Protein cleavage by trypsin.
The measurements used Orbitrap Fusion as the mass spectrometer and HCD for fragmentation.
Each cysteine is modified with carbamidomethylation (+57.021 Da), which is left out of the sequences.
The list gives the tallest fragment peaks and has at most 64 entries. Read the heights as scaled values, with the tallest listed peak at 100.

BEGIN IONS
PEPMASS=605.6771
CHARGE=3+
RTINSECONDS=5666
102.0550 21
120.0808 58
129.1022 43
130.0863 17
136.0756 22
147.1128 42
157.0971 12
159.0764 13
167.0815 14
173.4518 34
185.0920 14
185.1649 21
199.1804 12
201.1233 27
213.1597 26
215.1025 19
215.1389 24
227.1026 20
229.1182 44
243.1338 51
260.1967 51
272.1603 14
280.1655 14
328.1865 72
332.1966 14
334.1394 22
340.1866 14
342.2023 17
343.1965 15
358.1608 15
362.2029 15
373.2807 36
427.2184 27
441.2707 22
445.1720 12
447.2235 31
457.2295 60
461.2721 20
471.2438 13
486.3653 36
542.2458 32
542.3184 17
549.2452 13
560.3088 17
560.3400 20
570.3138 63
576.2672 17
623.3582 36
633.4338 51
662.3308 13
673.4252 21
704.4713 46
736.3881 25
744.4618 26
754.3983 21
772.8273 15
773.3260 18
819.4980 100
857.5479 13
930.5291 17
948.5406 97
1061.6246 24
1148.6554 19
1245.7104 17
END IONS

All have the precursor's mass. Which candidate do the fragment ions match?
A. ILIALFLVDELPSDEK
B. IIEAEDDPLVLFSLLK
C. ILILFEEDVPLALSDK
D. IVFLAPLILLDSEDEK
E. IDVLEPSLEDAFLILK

Candidate E. The b and y ions that match come to 1 for A, 3 for B, 1 for C, 2 for D and 17 for E.

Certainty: high
Fragment annotation: y1 147.1128, y2 260.1967, y3 373.2807, y4 486.3653, y5 633.4338, y6 704.4713, y7 819.4980, y8 948.5406, y9 1061.6246, y10 1148.6554, y11 1245.7104, y11++ 623.3582, b2 229.1182, b3 328.1865, b4 441.2707, b5 570.3138, b7 754.3983, y1-H2O 129.1022, y1-NH3 130.0863, y8-H2O 930.5291, b7-H2O 736.3881, a2 201.1233, a5 542.3184, internal PS-CO 157.0971, internal PS-H2O 167.0815, internal PS 185.0920, internal VL-CO 185.1649, internal VL 213.1597, internal DV 215.1025, internal LE-CO 215.1389, internal EP 227.1026, internal LE 243.1338, internal AFL 332.1966, internal DAF 334.1394, internal LEP 340.1866, internal VLE 342.2023, internal LED 358.1608, internal LEPS 427.2184, internal DAFL 447.2235, internal DVLE 457.2295, internal PSLED 542.2458, E immonium 102.0550, F immonium 120.0808